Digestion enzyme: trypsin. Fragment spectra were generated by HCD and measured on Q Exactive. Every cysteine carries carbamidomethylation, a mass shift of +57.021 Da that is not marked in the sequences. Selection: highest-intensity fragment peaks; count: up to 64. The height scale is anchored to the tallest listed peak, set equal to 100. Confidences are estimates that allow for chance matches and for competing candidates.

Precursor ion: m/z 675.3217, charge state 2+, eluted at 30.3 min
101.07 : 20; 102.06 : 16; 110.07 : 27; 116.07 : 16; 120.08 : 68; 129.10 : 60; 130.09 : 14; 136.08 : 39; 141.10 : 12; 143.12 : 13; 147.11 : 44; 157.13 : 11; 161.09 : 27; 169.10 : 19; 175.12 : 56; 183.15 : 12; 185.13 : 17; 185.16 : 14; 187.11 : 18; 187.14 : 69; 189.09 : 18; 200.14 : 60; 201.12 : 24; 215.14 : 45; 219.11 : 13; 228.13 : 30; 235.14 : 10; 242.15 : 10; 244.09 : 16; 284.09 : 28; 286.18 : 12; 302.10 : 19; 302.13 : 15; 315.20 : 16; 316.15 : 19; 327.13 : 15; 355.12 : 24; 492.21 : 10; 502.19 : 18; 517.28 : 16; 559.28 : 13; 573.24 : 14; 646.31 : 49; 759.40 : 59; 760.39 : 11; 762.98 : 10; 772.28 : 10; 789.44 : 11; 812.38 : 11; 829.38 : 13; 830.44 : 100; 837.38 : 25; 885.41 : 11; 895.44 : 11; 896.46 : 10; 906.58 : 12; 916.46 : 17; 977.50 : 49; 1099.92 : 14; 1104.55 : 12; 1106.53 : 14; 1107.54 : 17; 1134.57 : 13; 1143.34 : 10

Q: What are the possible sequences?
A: EGDAFAIEQVDR (confident, 99%)

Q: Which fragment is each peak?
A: 175.12 is y(1) | 517.28 is y(4) | 646.31 is y(5) | 759.40 is y(6) | 830.44 is y(7) | 977.50 is y(8) | 302.10 is b(3) | 284.09 is b(3)-H2O | 355.12 is b(4)-H2O | 502.19 is b(5)-H2O | 573.24 is b(6)-H2O | 102.06 is a(1) | 244.09 is int. GDA | 101.07 is imm. Q | 120.08 is imm. F